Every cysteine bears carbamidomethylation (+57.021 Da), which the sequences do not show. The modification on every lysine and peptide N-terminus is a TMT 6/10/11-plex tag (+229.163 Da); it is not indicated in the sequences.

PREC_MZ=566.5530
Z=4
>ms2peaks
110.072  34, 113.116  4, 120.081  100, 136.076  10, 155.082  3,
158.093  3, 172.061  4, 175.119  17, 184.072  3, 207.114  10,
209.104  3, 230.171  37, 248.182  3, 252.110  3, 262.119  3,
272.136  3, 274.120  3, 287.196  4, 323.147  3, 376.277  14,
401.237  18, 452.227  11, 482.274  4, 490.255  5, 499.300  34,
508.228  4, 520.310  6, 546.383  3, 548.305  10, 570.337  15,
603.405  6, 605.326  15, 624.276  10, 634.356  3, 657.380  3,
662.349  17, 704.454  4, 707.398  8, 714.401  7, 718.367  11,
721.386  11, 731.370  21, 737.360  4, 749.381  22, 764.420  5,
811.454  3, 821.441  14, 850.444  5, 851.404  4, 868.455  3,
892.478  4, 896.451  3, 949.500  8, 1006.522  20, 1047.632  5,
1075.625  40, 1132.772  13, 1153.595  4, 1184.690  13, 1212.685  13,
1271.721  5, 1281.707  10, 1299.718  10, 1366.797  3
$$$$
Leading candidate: MEIDKHSLNIGDYNR
Conf.: 99%
Also possible: none close
Modifications: only the fixed ones; Formula: C92[13C]8H161N25[15N]2O30S; Calculated monoisotopic mass: 2262.1832 Da; Intensity explained: 35%; Bonds covered: 10 of 14; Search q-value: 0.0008; Protein: Trinucleotide repeat-containing gene 6A protein (TNRC6A, Q8NDV7); Protein positions: 1239-1253; Taxon: Homo sapiens
Peak identities:
Imm-H 110.072
Imm-Y 136.076
y1-NH3 158.093
y1 175.119
cleaved tag 230.171
y2-NH3 272.136
y3 452.227
b2 490.255
y5 624.276
b4 718.367
y6 737.360
y11-H2O++ 764.420
y7 851.404
a5 1047.632
b5 1075.625
a6 1184.690
b6 1212.685
a7 1271.721
b7-H2O 1281.707
b7 1299.718

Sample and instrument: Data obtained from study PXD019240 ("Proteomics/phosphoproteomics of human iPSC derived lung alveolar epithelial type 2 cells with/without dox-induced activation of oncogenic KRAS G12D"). The specimen is from Homo sapiens. The sample: strain: iPSC line with NKX2-1 GFP and SFTPC tdTomato reporters; material: iPSC-derived alveolar epithelial type 2 cells; genotype: doxycycline-inducible KRAS G12D in AAVS1; extract: whole proteome; tmt mix: doxycycline vs vehicle. The peptides result from digestion with trypsin. MS used: Q Exactive HF-X. Multiply charged fragments may be listed at their singly charged m/z, since the data were charge-deconvoluted.